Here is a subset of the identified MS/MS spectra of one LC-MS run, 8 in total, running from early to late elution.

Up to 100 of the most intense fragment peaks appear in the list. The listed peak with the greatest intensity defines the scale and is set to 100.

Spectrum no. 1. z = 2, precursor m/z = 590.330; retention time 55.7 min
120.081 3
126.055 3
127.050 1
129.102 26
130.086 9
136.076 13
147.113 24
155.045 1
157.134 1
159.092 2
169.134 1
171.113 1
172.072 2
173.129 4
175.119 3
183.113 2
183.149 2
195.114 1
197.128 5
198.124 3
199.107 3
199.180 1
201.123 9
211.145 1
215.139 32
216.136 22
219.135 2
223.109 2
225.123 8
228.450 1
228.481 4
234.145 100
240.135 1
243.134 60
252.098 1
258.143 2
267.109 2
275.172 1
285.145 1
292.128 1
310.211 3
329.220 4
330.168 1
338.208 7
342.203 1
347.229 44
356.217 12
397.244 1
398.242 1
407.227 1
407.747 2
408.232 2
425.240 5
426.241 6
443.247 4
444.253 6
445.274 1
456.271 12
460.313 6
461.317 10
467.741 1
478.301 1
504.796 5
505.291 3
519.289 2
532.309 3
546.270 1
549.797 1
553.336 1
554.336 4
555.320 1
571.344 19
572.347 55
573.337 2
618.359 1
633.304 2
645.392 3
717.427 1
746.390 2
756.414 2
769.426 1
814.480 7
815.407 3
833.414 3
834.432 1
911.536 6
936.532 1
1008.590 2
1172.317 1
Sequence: GNPPPVIAWTK, 90%
Matched intensity: 16%
Protein: Peroxidasin homolog (PXDN, Q92626)
Location: 458-468
Taxon: Homo sapiens
Matched peaks:
m/z 129.10: y1-H2O
m/z 130.09: y1-NH3
m/z 147.11: y1
m/z 155.05: b2-NH3
m/z 159.09: imm W
m/z 172.07: b2
m/z 252.10: b3-NH3
m/z 407.75: y7++
m/z 456.27: y8++
m/z 504.80: y9++
m/z 618.36: y5
m/z 717.43: y6
m/z 814.48: y7
m/z 911.54: y8
m/z 1008.59: y9
Probable second peptide in the scan: M(ox)RLESLSYQLSGLQK, 3+, precursor 590.31. Ions: y2 275.17, y4 445.27, y5 532.31, b4 546.27, b5 633.30, y6 645.39, b6 746.39, b7 833.41

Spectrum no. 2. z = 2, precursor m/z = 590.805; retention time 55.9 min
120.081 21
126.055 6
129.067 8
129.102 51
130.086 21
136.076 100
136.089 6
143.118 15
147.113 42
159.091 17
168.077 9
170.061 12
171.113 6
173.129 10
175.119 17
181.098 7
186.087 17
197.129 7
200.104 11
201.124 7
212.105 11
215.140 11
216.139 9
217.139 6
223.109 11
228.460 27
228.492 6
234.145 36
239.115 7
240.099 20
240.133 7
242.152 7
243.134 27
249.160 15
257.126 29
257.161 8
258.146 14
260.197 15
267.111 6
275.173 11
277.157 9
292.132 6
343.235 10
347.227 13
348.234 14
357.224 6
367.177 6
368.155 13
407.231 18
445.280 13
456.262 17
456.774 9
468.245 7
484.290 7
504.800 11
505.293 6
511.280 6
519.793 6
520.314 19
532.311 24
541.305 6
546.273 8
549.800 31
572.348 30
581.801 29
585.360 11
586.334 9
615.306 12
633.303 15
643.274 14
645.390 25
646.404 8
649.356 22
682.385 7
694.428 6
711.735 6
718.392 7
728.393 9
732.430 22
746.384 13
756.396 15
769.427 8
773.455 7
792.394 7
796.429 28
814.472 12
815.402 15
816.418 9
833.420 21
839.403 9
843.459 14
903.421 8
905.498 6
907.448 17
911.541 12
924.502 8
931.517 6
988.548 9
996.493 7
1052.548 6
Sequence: QGAQFEIM(ox)LK, 99%
Matched intensity: 34%
Protein: Splicing factor, suppressor of white-apricot homolog (SFSWAP, Q12872)
Location: 222-231
Taxon: Homo sapiens
Matched peaks:
m/z 120.08: imm F
m/z 129.10: y1-H2O
m/z 130.09: y1-NH3
m/z 147.11: y1
m/z 168.08: b2-H2O
m/z 186.09: b2
m/z 239.12: b3-H2O
m/z 240.10: b3-NH3
m/z 257.13: b3
m/z 260.20: y2
m/z 343.24: y3-CH4SO
m/z 367.18: b4-H2O
m/z 368.16: b4-NH3
m/z 407.23: y3
m/z 520.31: y4
m/z 581.80: precursor-H2O++
m/z 585.36: y5-CH4SO
m/z 643.27: b6-H2O
m/z 649.36: y5
m/z 732.43: y6-CH4SO
m/z 796.43: y6
m/z 903.42: b8-H2O
m/z 907.45: y7-NH3
m/z 924.50: y7
m/z 988.55: y9-CH4SO
m/z 1052.55: y9
Probable second peptide in the scan: M(ox)RLESLSYQLSGLQK, 3+, precursor 590.31. Ions: y2 275.17, y4 445.28, y5 532.31, b4 546.27, b5 633.30, y6 645.39, b6 746.38, y7 773.46, b7 833.42

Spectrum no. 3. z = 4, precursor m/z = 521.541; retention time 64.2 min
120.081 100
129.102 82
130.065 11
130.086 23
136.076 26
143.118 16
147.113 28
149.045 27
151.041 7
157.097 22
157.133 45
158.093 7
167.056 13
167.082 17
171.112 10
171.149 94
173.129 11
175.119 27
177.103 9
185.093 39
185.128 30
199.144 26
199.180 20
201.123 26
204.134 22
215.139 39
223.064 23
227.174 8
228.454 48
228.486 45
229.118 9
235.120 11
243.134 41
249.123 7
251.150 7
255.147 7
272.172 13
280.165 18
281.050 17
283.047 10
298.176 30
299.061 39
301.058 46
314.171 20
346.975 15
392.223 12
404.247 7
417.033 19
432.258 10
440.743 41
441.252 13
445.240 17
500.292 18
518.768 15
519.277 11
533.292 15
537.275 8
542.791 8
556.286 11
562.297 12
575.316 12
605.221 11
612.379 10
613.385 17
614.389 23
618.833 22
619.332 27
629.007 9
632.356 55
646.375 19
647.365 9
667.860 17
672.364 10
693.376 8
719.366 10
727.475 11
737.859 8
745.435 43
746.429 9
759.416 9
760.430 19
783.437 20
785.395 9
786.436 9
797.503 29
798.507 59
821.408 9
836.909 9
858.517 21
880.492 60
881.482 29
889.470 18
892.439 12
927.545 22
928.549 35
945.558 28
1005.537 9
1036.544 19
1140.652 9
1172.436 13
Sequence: VVALESDKTFIPHLESLGK, 99%
Matched intensity: 28%
Protein: Dimethyladenosine transferase 2, mitochondrial (TFB2M, Q9H5Q4)
Location: 120-138
Taxon: Homo sapiens
Matched peaks:
m/z 120.08: imm F
m/z 129.10: y1-H2O
m/z 130.09: y1-NH3
m/z 147.11: y1
m/z 171.15: a2
m/z 199.14: b2
m/z 204.13: y2
m/z 314.17: int ALE
m/z 392.22: y7++
m/z 404.25: y4
m/z 440.74: y8++
m/z 533.29: y5
m/z 537.28: b10-NH3++
m/z 629.01: y17+++
m/z 646.38: y6
m/z 783.44: y7
m/z 786.44: y14++
m/z 880.49: y8
m/z 1140.65: y10
Probable second peptide in the scan: LDPSIFESLQKER, 3+, precursor 521.28. Ions: y1 175.12, b2 229.12, y3 432.26, y6 760.43, y7 889.47, y8 1036.54

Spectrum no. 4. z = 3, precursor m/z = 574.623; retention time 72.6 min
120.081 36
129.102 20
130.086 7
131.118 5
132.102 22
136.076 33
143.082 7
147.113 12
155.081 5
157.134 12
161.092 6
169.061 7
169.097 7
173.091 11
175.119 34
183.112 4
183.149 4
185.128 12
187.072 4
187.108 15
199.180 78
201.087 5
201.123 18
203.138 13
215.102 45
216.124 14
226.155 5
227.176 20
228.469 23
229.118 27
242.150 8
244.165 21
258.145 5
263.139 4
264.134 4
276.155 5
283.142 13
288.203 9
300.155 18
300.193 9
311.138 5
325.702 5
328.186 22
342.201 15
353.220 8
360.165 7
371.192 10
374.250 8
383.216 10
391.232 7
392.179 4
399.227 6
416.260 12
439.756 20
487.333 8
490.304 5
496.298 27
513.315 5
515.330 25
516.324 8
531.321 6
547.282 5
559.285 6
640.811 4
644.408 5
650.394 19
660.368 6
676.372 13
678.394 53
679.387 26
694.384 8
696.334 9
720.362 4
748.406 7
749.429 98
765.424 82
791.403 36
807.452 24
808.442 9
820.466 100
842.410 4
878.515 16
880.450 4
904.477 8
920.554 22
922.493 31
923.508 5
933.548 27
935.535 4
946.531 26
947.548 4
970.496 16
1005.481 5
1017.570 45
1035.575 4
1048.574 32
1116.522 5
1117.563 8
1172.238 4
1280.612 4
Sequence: EALQYFYFLRDEK, 90%
Matched intensity: 12%
Protein: Nuclear pore complex protein Nup93 (NUP93, Q8N1F7)
Location: 546-558
Taxon: Homo sapiens
Matched peaks:
m/z 120.08: imm F
m/z 129.10: y1-H2O
m/z 130.09: y1-NH3
m/z 136.08: imm Y
m/z 147.11: y1
m/z 173.09: a2
m/z 201.09: b2
m/z 258.15: y2-H2O
m/z 276.16: y2
m/z 547.28: y4
m/z 559.29: y8++
m/z 640.81: y9++
m/z 660.37: y5
m/z 696.33: y10-NH3++
m/z 970.50: y7
m/z 1117.56: y8
m/z 1280.61: y9

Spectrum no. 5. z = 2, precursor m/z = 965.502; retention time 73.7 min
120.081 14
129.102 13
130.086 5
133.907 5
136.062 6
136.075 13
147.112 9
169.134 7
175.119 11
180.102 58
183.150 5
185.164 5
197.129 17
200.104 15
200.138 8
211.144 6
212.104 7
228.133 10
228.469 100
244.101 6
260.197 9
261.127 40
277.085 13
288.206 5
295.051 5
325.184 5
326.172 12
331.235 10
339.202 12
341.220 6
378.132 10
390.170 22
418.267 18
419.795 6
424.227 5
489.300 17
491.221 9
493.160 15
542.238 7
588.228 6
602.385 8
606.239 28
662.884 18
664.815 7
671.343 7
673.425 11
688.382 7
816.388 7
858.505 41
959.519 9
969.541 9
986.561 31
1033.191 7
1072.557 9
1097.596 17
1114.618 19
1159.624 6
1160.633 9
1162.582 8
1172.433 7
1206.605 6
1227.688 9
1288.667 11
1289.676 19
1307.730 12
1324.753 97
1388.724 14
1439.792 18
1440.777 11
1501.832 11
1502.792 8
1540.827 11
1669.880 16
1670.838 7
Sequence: IM(ox)ETDPLQQGQALASALK, 99%
Matched intensity: 58%
Protein: Guanine nucleotide-binding protein-like 3-like protein (GNL3L, Q9NVN8)
Location: 529-546
Taxon: Homo sapiens
Matched peaks:
m/z 129.10: y1-H2O
m/z 130.09: y1-NH3
m/z 147.11: y1
m/z 183.15: int PL-CO
m/z 197.13: b2-CH4SO
m/z 200.10: int QA
m/z 211.14: int PL
m/z 260.20: y2
m/z 261.13: b2
m/z 277.09: int M(ox)E
m/z 326.17: b3-CH4SO
m/z 331.24: y3
m/z 339.20: int PLQ
m/z 378.13: int M(ox)ET
m/z 390.17: b3
m/z 418.27: y4
m/z 489.30: y5
m/z 491.22: b4
m/z 493.16: int M(ox)ETD
m/z 588.23: b5-H2O
m/z 602.39: y6
m/z 606.24: b5
m/z 662.88: y13++
m/z 673.43: y7
m/z 816.39: b7
m/z 858.51: y9
m/z 969.54: y10-NH3
m/z 986.56: y10
m/z 1097.60: y11-NH3
m/z 1114.62: y11
m/z 1227.69: y12
m/z 1307.73: y13-NH3
m/z 1324.75: y13
m/z 1439.79: y14
m/z 1540.83: y15
m/z 1669.88: y16
m/z 1670.84: b16

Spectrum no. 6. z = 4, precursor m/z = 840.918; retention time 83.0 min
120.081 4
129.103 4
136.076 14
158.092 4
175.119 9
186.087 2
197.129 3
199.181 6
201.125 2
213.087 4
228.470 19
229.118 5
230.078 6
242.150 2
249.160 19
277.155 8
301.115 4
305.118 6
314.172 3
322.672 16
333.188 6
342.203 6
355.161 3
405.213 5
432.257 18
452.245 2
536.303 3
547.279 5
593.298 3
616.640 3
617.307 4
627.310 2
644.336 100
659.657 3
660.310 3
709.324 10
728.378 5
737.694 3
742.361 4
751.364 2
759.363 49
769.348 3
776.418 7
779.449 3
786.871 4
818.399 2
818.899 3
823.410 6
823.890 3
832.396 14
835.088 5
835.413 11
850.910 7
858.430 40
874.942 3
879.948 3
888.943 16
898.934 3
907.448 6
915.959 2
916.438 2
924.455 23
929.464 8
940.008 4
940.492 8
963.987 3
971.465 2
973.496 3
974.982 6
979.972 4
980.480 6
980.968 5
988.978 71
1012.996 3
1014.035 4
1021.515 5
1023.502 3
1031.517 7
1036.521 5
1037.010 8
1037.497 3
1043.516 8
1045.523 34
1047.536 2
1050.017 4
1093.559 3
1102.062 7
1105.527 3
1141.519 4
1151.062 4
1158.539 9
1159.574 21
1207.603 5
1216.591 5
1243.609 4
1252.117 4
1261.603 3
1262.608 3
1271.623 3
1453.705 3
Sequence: YLQSNSSSHTRPFSAIAELLDNAVDPDVSAR, 99%
Matched intensity: 74%
Protein: MORC family CW-type zinc finger protein 4 (MORC4, Q8TE76)
Location: 39-69
Taxon: Homo sapiens
Matched peaks:
m/z 120.08: imm F
m/z 136.08: imm Y
m/z 158.09: y1-NH3
m/z 175.12: y1
m/z 186.09: int NA
m/z 201.13: int LD-CO
m/z 213.09: int DP
m/z 229.12: int LD
m/z 230.08: int DN
m/z 242.15: int LQ
m/z 249.16: a2
m/z 277.16: b2
m/z 301.12: int DNA
m/z 314.17: int IAE
m/z 322.67: y6++
m/z 333.19: y3
m/z 342.20: int LLD
m/z 405.21: b3
m/z 432.26: y4
m/z 547.28: y5
m/z 616.64: b17+++
m/z 627.31: y6-NH3
m/z 644.34: y6
m/z 659.66: b18+++
m/z 759.36: y7
m/z 832.40: b15++
m/z 858.43: y8
m/z 888.94: b16++
m/z 924.46: b17++
m/z 929.46: y9
m/z 979.97: b18-H2O++
m/z 980.48: b18-H2O++ M+1
m/z 988.98: b18++
m/z 1036.52: b19-H2O++
m/z 1037.01: b19-NH3++
m/z 1043.52: y10
m/z 1045.52: b19++
m/z 1093.56: b20-NH3++
m/z 1102.06: b20++
m/z 1141.52: y11-NH3
m/z 1151.06: b21-NH3++
m/z 1158.54: y11
m/z 1159.57: b21++
m/z 1207.60: b22-H2O++
m/z 1216.59: b22++
m/z 1243.61: b23-NH3++
m/z 1252.12: b23++
m/z 1261.60: b11
m/z 1262.61: b11 M+1
m/z 1271.62: y12

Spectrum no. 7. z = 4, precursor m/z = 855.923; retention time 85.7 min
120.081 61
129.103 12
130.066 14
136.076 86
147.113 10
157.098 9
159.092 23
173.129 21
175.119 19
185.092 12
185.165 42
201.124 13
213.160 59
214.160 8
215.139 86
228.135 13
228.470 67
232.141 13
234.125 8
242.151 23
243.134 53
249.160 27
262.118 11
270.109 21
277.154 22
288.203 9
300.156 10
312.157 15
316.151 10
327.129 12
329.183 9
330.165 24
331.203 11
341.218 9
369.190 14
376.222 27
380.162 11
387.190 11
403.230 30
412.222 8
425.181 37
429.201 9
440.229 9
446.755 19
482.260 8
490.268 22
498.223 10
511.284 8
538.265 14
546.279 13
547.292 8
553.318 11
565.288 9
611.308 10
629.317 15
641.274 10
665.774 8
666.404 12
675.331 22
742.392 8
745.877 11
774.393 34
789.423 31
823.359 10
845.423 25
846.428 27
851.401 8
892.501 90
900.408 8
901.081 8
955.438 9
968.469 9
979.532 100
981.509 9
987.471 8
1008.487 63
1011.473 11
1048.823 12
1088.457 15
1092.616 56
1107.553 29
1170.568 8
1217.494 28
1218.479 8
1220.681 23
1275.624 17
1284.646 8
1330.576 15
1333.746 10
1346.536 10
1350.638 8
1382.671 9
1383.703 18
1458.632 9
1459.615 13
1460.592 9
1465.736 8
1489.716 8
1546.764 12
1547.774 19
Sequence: LESLDALEPEEKAEDCWELQISPELLAHGR, 99%
Matched intensity: 34%
Protein: Kinesin-like protein KIF22 (KIF22, Q14807)
Location: 560-589
Taxon: Homo sapiens
Matched peaks:
m/z 159.09: imm W
m/z 175.12: y1
m/z 215.14: a2
m/z 232.14: y2
m/z 243.13: b2
m/z 300.16: int LDA
m/z 312.16: b3-H2O
m/z 316.15: int SLD
m/z 329.18: int EKA
m/z 330.17: b3
m/z 387.19: int EEK
m/z 429.20: int DALE
m/z 440.23: y4
m/z 446.76: y8++
m/z 490.27: y9++
m/z 553.32: y5
m/z 611.31: b6-H2O
m/z 629.32: b6
m/z 666.40: y6
m/z 742.39: b7
m/z 892.50: y8
m/z 979.53: y9
m/z 1092.62: y10
m/z 1220.68: y11
m/z 1275.62: y22++
m/z 1333.75: y12
m/z 1489.72: y26++

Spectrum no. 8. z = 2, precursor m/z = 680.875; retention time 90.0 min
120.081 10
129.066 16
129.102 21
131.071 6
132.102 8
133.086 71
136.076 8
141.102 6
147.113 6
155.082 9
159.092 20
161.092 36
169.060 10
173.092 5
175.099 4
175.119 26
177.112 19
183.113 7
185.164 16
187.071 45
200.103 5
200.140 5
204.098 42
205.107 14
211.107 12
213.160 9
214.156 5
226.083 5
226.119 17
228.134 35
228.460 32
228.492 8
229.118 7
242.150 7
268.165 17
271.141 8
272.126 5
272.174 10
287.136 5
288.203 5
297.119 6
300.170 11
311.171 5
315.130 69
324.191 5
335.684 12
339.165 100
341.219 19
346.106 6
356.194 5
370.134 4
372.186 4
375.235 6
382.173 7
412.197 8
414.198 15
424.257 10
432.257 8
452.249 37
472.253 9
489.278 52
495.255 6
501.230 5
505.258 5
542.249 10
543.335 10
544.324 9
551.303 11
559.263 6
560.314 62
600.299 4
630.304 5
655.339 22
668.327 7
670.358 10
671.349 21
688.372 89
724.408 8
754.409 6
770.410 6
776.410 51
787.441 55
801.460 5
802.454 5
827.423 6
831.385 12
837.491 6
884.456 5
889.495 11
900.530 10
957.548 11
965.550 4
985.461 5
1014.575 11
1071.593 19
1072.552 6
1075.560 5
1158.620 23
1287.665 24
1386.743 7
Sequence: ATLWIPQWFAK, 90%
Matched intensity: 11%
Protein: Sphingomyelin phosphodiesterase 4 (SMPD4, Q9NXE4)
Location: 18-28
Taxon: Homo sapiens
Matched peaks:
m/z 120.08: imm F
m/z 129.10: y1-H2O
m/z 147.11: y1
m/z 155.08: b2-H2O
m/z 159.09: imm W
m/z 173.09: b2
m/z 200.14: y2-H2O
m/z 268.17: b3-H2O
m/z 472.25: b4
m/z 551.30: y4
m/z 776.41: y6
m/z 889.50: y7

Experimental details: Sample origin: Homo sapiens. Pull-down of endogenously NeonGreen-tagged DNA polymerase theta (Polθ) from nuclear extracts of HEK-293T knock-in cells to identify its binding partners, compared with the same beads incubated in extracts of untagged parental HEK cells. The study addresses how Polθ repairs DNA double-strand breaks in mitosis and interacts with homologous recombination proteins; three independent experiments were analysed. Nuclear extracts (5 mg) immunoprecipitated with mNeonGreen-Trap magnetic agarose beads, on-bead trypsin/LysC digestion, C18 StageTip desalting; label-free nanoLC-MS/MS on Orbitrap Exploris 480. Sample conditions: strain: HEK-293T; material: nuclear extract; extract: mNeonGreen-Trap immunoprecipitation. Proteins were proteolysed with trypsin. Precursors were fragmented using HCD; instrument: Orbitrap Exploris 480.